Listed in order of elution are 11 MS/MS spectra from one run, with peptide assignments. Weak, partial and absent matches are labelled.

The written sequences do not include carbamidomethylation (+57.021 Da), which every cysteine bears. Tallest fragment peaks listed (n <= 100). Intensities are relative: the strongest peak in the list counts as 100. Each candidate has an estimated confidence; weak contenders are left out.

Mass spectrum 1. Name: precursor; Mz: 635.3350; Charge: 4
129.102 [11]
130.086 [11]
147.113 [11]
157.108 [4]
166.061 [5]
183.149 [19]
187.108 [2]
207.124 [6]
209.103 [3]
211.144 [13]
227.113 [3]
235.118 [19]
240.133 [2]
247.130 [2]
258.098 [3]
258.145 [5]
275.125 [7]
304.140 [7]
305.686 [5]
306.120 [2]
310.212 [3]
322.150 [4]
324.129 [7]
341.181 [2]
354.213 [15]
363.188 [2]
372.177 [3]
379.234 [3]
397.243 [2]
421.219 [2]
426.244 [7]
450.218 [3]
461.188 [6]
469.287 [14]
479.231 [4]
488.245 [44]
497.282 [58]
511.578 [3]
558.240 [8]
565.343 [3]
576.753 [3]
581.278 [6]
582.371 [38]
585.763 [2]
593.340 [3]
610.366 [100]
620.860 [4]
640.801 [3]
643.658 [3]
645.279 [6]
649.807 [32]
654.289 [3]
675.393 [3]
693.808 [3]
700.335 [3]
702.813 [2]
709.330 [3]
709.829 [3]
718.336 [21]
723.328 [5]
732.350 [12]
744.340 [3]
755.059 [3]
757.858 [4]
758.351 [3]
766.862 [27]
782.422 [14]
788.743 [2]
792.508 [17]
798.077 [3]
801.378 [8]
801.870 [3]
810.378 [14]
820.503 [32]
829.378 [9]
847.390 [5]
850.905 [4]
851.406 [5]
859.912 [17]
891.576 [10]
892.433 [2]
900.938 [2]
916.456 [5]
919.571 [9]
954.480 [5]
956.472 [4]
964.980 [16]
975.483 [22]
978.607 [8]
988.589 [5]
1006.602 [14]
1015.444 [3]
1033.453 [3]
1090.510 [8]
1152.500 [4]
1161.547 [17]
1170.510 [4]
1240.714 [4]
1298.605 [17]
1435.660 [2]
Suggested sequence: RPTAAIPIVSPHHADSRPANSSEK, probability 99%
Explained peaks:
- 129.102: y1-H2O
- 130.086: y1-NH3
- 147.113: y1
- 183.149: int IP-CO
- 187.108: int VS
- 207.124: int PH-CO
- 209.103: int HA
- 211.144: int IP
- 235.118: int PH
- 247.130: int HH-CO
- 258.145: y2-H2O
- 275.125: int HH
- 304.140: int SPH-H2O
- 305.686: b6²⁺
- 310.212: int PIV
- 322.150: int SPH
- 324.129: int HAD
- 341.181: int PTAA
- 354.213: b7²⁺
- 363.188: y3
- 372.177: int PHH
- 397.243: int PIVS
- 421.219: int VSPH
- 426.244: b4
- 450.218: y4
- 461.188: int HHAD
- 469.287: a5
- 479.231: y13³⁺
- 488.245: y9²⁺
- 497.282: b5
- 511.578: y14³⁺
- 558.240: int PHHAD
- 581.278: y11²⁺
- 582.371: a6
- 593.340: b6-NH3
- 610.366: b6
- 620.860: b12²⁺
- 640.801: y12-H2O²⁺
- 643.658: y18³⁺
- 649.807: y12²⁺
- 709.330: y13-H2O²⁺
- 709.829: y13-NH3²⁺
- 718.336: y13²⁺
- 732.350: y7
- 755.059: b22³⁺
- 757.858: y14-H2O²⁺
- 758.351: y14-NH3²⁺
- 766.862: y14²⁺
- 782.422: b15²⁺
- 792.508: a8
- 798.077: b23³⁺
- 801.378: y15-H2O²⁺
- 801.870: y15-NH3²⁺
- 810.378: y15²⁺
- 820.503: b8
- 850.905: y16-H2O²⁺
- 851.406: y16-NH3²⁺
- 859.912: y16²⁺
- 891.576: a9
- 916.456: y17²⁺
- 919.571: b9
- 956.472: y18-NH3²⁺
- 964.980: y18²⁺
- 975.483: y9
- 978.607: a10
- 988.589: b10-H2O
- 1006.602: b10
- 1090.510: y10
- 1161.547: y11
- 1240.714: b12
- 1298.605: y12
- 1435.660: y13

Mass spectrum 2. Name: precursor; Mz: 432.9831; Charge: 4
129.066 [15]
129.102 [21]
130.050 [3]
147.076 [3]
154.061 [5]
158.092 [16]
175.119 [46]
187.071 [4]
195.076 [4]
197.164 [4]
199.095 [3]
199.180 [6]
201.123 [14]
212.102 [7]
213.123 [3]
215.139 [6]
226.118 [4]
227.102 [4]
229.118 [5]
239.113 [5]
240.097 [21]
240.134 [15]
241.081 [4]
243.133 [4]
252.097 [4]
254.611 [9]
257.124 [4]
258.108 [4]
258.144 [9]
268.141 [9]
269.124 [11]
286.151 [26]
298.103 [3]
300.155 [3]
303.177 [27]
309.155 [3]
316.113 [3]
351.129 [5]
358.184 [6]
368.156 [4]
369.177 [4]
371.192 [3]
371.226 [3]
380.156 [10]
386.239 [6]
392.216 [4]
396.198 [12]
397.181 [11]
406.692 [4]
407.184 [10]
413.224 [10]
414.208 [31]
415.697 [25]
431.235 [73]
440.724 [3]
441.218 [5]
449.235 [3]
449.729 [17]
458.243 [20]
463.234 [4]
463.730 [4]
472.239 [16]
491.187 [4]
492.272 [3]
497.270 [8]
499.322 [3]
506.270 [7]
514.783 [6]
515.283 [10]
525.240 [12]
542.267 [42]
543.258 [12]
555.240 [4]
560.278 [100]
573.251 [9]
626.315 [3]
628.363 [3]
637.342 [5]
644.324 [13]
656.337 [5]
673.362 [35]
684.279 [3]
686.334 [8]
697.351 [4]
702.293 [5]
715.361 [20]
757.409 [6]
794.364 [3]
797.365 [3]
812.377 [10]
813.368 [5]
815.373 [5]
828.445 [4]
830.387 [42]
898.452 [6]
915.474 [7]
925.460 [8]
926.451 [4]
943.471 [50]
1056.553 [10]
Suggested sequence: KEKEEADLLLEQQR, probability 99%
Explained peaks:
- 158.092: y1-NH3
- 175.119: y1
- 187.071: int AD
- 201.123: int DL-CO
- 215.139: int LE-CO
- 229.118: int DL
- 240.097: int EQ-H2O
- 240.134: b2-H2O
- 243.133: int LE
- 257.124: int QQ
- 258.108: int EQ
- 258.144: b2
- 286.151: y2-NH3
- 298.103: int EAD-H2O
- 300.155: int ADL
- 303.177: y2
- 316.113: int EAD
- 358.184: b6²⁺
- 371.192: int LEQ
- 386.239: b3
- 406.692: b7-H2O²⁺
- 407.184: b7-NH3²⁺
- 413.224: y3-H2O
- 414.208: y3-NH3
- 415.697: b7²⁺
- 431.235: y3
- 463.234: b8-H2O²⁺
- 463.730: b8-NH3²⁺
- 472.239: b8²⁺
- 497.270: b4-H2O
- 515.283: b4
- 542.267: y4-H2O
- 560.278: y4
- 626.315: b5-H2O
- 644.324: b5
- 656.337: y5-NH3
- 673.362: y5
- 697.351: b6-H2O
- 715.361: b6
- 812.377: b7-H2O
- 813.368: b7-NH3
- 830.387: b7
- 915.474: a8
- 925.460: b8-H2O
- 926.451: b8-NH3
- 943.471: b8
- 1056.553: b9

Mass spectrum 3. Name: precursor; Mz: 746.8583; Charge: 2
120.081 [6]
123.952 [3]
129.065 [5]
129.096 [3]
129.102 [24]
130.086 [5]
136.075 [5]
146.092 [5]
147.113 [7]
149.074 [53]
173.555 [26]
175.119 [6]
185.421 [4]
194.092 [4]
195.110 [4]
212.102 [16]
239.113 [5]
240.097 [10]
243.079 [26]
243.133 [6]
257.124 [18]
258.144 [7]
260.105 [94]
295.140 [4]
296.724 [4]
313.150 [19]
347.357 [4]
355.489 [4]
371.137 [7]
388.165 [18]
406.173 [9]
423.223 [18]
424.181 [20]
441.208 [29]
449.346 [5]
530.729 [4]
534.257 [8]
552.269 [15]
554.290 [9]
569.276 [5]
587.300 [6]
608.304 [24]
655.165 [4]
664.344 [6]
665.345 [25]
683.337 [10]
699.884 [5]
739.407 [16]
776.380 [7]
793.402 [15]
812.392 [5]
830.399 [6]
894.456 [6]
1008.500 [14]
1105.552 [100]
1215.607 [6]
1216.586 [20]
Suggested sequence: MQQPNTQLEFEK, probability 99%
Explained peaks:
- 120.081: immonium F
- 129.102: y1-H2O
- 130.086: y1-NH3
- 147.113: y1
- 212.102: int PN
- 243.079: b2-NH3
- 243.133: int LE
- 257.124: int QQ
- 258.144: y2-H2O
- 260.105: b2
- 295.140: int PNT-H2O
- 313.150: int PNT
- 371.137: b3-NH3
- 388.165: b3
- 423.223: y3
- 441.208: int QPNT
- 534.257: y4-H2O
- 552.269: y4
- 554.290: int PNTQL
- 608.304: y10-H2O²⁺
- 665.345: y5
- 683.337: int PNTQLE
- 776.380: y6-NH3
- 793.402: y6
- 894.456: y7
- 1008.500: y8
- 1105.552: y9
- 1215.607: y10-H2O
- 1216.586: y10-NH3

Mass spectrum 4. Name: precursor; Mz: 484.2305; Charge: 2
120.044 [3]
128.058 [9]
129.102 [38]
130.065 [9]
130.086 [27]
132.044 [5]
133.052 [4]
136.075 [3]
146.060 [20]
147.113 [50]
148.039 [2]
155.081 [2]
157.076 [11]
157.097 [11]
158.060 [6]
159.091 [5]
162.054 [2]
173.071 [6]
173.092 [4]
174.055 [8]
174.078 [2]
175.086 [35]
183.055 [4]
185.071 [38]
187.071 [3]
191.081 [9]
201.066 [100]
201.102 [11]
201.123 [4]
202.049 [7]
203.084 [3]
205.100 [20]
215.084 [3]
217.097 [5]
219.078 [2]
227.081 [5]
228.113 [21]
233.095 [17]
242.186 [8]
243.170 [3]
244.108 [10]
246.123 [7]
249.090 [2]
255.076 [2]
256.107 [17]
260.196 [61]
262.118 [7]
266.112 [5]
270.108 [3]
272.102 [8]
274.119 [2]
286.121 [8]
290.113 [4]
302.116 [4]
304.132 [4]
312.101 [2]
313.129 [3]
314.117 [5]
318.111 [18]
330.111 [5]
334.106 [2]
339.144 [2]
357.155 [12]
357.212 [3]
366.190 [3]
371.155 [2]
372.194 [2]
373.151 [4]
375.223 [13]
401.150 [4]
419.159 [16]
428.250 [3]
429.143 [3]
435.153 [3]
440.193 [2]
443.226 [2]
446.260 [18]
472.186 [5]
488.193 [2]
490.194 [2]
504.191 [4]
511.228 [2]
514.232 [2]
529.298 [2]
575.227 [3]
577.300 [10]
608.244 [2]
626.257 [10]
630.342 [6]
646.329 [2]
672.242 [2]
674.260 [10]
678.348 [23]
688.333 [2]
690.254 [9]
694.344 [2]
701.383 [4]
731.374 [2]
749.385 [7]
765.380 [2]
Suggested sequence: no confident match

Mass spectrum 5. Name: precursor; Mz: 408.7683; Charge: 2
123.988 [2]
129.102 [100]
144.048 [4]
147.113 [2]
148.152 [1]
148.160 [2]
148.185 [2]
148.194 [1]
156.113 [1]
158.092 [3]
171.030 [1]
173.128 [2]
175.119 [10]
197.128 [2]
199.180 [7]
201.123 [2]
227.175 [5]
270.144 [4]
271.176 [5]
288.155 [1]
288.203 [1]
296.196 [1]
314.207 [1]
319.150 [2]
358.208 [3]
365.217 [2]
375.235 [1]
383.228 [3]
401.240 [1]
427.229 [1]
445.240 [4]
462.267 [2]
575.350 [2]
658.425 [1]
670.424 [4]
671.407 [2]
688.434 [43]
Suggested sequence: KLISSLR, probability 50% or KILSSLR, probability 50%
I/L variants: identical fragment masses.
Explained peaks (first sequence):
- 158.092: y1-NH3
- 175.119: y1
- 270.144: int ISS-H2O
- 271.176: y2-NH3
- 288.155: int ISS
- 288.203: y2
- 296.196: int LIS-H2O
- 314.207: int LIS
- 358.208: y3-NH3
- 375.235: y3
- 401.240: int LISS
- 445.240: y4-NH3
- 462.267: y4
- 575.350: y5
- 670.424: y6-H2O
- 671.407: y6-NH3
- 688.434: y6

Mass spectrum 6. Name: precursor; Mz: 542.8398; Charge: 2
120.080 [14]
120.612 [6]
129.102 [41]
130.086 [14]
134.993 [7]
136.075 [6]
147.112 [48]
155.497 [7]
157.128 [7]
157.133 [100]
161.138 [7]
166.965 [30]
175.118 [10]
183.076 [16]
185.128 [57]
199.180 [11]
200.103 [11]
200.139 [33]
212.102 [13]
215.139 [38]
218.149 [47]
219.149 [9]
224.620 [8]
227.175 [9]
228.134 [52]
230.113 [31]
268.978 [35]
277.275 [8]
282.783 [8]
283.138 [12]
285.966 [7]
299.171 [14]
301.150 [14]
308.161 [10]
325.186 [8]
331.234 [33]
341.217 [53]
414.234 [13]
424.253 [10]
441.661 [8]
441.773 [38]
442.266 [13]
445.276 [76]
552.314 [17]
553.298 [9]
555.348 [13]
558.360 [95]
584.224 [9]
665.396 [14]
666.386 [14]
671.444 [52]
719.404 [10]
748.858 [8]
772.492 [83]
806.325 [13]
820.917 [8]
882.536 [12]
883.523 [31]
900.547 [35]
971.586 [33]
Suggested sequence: LAQTIARRR, probability 85% or none of these, probability 15%
Explained peaks:
- 157.133: a2
- 175.118: y1
- 185.128: b2
- 283.138: int AQT-H2O
- 301.150: int AQT
- 414.234: b4
- 441.773: y7-H2O²⁺
- 442.266: y7-NH3²⁺
- 558.360: y4
- 671.444: y5
- 772.492: y6
- 882.536: y7-H2O
- 883.523: y7-NH3
- 900.547: y7
- 971.586: y8

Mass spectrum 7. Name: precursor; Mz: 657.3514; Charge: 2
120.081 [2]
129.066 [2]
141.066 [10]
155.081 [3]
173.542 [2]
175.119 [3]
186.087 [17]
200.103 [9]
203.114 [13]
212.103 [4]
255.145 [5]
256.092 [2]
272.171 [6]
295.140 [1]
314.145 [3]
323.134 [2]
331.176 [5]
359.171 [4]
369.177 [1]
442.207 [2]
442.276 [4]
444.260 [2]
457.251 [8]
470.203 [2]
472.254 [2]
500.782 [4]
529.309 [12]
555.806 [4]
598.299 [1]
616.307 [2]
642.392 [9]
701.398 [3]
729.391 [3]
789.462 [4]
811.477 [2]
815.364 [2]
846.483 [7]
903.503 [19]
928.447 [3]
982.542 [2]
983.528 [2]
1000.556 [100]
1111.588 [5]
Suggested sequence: unidentified

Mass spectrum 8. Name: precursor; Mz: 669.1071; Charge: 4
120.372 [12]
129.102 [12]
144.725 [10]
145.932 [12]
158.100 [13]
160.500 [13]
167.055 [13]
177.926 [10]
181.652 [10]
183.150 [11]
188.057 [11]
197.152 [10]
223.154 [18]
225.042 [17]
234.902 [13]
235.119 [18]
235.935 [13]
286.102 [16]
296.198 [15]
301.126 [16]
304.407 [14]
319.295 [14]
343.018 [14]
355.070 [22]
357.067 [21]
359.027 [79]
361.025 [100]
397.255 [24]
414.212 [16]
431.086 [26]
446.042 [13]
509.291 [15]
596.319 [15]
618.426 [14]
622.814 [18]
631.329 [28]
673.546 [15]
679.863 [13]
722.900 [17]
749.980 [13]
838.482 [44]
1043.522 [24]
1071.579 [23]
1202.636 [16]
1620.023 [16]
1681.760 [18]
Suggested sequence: unknown

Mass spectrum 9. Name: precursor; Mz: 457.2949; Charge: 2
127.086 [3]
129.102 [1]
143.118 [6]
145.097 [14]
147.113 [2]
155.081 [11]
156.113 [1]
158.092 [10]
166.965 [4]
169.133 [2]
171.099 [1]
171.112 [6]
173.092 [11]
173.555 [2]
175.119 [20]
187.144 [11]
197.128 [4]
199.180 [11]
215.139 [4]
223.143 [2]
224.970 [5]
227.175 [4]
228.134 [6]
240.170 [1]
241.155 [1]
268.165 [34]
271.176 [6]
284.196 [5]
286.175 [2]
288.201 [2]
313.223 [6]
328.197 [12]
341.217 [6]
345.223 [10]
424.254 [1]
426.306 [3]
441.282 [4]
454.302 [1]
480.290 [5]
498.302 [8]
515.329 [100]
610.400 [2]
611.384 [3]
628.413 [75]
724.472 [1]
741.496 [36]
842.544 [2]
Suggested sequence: ATLNILIR, probability 40% or ATLINLIR, probability 40% or none of these, probability 20%
The peaks leave doubt about the order of one residue pair.
Explained peaks (first sequence):
- 145.097: a2
- 155.081: b2-H2O
- 158.092: y1-NH3
- 173.092: b2
- 175.119: y1
- 187.144: int TL-CO
- 197.128: int TL-H2O
- 199.180: int IL-CO
- 215.139: int TL
- 227.175: int IL
- 228.134: int LN
- 268.165: b3-H2O
- 271.176: y2-NH3
- 286.175: b3
- 288.201: y2
- 341.217: int LNI
- 454.302: int LNIL
- 611.384: y5-NH3
- 628.413: y5
- 724.472: y6-NH3
- 741.496: y6
- 842.544: y7

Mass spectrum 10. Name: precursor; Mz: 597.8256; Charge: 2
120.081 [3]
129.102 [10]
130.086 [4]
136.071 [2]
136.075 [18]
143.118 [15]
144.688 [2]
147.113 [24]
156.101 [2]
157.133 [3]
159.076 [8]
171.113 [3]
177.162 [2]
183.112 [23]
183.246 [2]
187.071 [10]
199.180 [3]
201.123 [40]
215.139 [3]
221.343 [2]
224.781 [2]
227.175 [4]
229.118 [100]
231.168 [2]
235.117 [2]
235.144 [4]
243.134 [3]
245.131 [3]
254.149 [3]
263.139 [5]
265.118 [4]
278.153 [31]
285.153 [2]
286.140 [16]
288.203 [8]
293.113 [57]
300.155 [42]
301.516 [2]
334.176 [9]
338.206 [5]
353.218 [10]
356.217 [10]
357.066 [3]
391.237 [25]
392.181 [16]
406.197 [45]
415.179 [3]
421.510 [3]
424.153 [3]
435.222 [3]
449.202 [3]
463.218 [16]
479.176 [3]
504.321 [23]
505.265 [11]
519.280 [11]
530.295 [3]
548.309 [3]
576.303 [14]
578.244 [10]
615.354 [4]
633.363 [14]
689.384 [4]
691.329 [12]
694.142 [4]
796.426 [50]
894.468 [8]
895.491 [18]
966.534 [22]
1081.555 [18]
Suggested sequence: IDAVYELLMK, probability 99%
Explained peaks:
- 129.102: y1-H2O
- 130.086: y1-NH3
- 136.075: immonium Y
- 143.118: int AV-CO
- 147.113: y1
- 159.076: int DA-CO
- 171.113: int AV
- 187.071: int DA
- 199.180: int LL-CO
- 201.123: a2
- 215.139: int EL-CO
- 227.175: int LL
- 229.118: b2
- 235.144: int VY-CO
- 243.134: int EL
- 245.131: int LM
- 263.139: int VY
- 265.118: int YE-CO
- 278.153: y2
- 286.140: int DAV
- 293.113: int YE
- 300.155: b3
- 334.176: int AVY
- 338.206: int ELL-H2O
- 356.217: int ELL
- 391.237: y3
- 392.181: int VYE
- 406.197: int YEL
- 449.202: int DAVY
- 463.218: int AVYE
- 504.321: y4
- 505.265: int VYEL
- 519.280: int YELL
- 615.354: y5-H2O
- 633.363: y5
- 691.329: b6
- 796.426: y6
- 895.491: y7
- 966.534: y8
- 1081.555: y9

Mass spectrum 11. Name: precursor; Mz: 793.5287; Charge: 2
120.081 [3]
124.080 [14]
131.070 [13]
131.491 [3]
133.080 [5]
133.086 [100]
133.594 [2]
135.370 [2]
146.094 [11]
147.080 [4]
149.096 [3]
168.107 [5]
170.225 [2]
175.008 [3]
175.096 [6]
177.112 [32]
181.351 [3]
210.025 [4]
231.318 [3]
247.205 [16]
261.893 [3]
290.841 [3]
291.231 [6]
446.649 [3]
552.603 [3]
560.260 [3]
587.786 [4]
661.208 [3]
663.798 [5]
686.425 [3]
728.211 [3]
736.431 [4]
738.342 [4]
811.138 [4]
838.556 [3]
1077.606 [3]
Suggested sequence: unassigned

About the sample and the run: The digesting enzyme was trypsin. Data were collected on Orbitrap Fusion.